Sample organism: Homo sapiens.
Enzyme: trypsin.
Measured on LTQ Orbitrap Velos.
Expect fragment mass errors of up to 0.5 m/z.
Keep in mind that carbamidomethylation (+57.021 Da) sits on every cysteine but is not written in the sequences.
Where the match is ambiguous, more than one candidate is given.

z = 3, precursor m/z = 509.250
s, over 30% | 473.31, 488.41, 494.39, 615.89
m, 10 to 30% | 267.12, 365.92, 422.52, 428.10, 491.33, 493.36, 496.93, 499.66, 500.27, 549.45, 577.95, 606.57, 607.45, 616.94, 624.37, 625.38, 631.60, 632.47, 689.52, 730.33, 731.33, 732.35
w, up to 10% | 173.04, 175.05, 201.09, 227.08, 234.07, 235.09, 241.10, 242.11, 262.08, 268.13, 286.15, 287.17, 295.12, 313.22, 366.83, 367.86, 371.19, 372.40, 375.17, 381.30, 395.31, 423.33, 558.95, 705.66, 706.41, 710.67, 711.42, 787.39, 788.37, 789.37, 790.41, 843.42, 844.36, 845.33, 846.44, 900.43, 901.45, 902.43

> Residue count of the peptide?
Residues: 15.

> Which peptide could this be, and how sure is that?
GGFNR[Label:13C(6)]SGGGGYSQNR[Label:13C(6)] - 98%

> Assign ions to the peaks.
234.07: a3
262.08: b3
295.12: y2
313.22: b6^2
365.92: y6^2
422.52: y12^3 or y8^2
494.39: y10^2
615.89: b13^2
730.33: y6
787.39: y7
788.37: y7 M+1
844.36: y8
845.33: y8 M+1
901.45: y9
902.43: y9 M+1

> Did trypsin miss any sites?
Count: 0.

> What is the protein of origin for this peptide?
Heterogeneous nuclear ribonucleoprotein U-like protein 1 (HNRNPUL1, Q9BUJ2), residues 657 to 671.

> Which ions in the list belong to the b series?
b3, b6 and b13.